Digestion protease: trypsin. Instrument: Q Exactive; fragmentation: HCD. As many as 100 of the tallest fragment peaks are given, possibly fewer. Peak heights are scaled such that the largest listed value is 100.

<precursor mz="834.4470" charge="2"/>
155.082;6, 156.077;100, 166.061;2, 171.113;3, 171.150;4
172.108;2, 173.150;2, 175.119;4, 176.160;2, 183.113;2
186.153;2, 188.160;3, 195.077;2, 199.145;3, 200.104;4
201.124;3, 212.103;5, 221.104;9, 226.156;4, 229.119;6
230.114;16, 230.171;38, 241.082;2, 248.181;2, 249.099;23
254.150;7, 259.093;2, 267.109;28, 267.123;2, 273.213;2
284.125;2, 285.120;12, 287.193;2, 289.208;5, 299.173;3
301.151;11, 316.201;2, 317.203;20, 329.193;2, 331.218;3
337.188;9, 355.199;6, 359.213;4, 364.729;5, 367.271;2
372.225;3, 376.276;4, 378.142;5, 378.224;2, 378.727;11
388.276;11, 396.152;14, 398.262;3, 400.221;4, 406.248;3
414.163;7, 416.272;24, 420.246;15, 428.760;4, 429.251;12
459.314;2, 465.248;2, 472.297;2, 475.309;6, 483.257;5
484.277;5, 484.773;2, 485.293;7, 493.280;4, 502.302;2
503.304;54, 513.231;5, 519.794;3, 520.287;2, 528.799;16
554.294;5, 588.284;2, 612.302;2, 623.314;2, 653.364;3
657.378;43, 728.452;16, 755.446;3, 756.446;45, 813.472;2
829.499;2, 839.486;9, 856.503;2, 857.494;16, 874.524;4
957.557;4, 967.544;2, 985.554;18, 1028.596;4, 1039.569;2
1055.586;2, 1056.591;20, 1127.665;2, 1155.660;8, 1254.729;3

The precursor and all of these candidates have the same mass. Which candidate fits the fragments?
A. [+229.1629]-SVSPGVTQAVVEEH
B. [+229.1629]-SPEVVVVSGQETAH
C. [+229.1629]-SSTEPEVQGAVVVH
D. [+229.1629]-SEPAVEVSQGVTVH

A fits best. Totals of matched b and y ions: 15 for A, 2 for B, 3 for C and 2 for D.

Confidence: very strong
Peak identities: y1 (156.077), y2 (285.120), y3 (414.163), y4 (513.231), y5 (612.302), b1 (317.203), b2 (416.272), b3 (503.304), b5 (657.378), b6 (756.446), b7 (857.494), b8 (985.554), b9 (1056.591), b10 (1155.660), b11 (1254.729), y2-H2O (267.109), y3-H2O (396.152), b2-H2O (398.262), b3-H2O (485.293), b7-H2O (839.486), b8-H2O (967.544), b9-NH3 (1039.569), a1 (289.208), a2 (388.276), a3 (475.309), a6 (728.452), a7 (829.499), a8 (957.557), a9 (1028.596), a10 (1127.665), internal-PG (155.082), internal-AV (171.113), internal-VV-CO (171.150), internal-QA-CO (172.108), internal-VT-H2O (183.113), internal-VV (199.145), internal-QA (200.104), internal-VT (201.124), internal-TQ-H2O (212.103), internal-VE (229.119), internal-TQ (230.114), internal-EE-H2O (241.082), internal-PGV (254.150), internal-EE (259.093), internal-QAV (299.173), internal-TQA (301.151), internal-PGVT (355.199), internal-VTQA (400.221), internal-PGVTQ (483.257), internal-PGVTQA (554.294), tag ion (230.171)